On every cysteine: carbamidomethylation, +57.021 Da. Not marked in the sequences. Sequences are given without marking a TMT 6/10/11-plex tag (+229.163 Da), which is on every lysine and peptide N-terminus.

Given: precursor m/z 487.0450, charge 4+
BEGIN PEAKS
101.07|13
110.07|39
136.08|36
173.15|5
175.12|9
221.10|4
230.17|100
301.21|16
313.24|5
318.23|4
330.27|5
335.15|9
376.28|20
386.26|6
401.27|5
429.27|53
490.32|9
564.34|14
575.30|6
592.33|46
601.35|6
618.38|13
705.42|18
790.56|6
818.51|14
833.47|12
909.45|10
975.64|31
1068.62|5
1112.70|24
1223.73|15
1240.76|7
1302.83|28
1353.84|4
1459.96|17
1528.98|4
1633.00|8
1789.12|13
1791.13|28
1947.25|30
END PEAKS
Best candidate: AQYLQHKQNK, 99%
Elemental formula: C79[13C]12H148N21[15N]3O22 | Precursor mass error: -0.2 ppm | Intensity explained: 70% | Backbone bonds with an ion: 9 of 9 | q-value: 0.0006 | Organism: Homo sapiens | Neutral mass: 1944.151 Da | Stretches of unproven order: none
Annotation:
101.07: Imm-Q
110.07: Imm-H
136.08: Imm-Y
230.17: intact tag
301.21: b1
376.28: y1
401.27: a2
429.27: b2
490.32: y2
564.34: a3
575.30: b3-NH3
592.33: b3
601.35: y3-NH3
618.38: y3
705.42: b4
833.47: b5
975.64: y4
1112.70: y5
1223.73: y6-NH3
1240.76: y6
1353.84: y7

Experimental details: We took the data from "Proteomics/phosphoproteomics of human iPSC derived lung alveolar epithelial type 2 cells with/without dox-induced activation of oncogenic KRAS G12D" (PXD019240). Organism: Homo sapiens. Experimental condition: strain: iPSC line with NKX2-1 GFP and SFTPC tdTomato reporters; material: iPSC-derived alveolar epithelial type 2 cells; genotype: doxycycline-inducible KRAS G12D in AAVS1; extract: whole proteome; tmt mix: doxycycline vs vehicle. Cleaved with trypsin. Source instrument: Q Exactive HF-X. Charge deconvolution was applied to those fragments whose charge was readable.